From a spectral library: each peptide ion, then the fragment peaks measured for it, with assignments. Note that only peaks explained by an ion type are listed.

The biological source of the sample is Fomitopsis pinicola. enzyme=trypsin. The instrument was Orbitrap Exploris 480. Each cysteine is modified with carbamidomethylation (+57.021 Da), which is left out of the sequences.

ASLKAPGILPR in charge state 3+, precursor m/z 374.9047
(272.172,100%) (y(2))
(652.414,75%) (y(6))
(175.119,62%) (y(1))
(385.256,59%) (y(3))
(723.444,59%) (y(7))
(555.361,40%) (y(5))
(326.708,30%) (y(6)(2+))
(131.082,27%) (a(2))
(625.368,25%) (b(7))
(159.076,21%) (b(2))
(255.143,17%) (y(2)-NH3)
Match confidence: 99%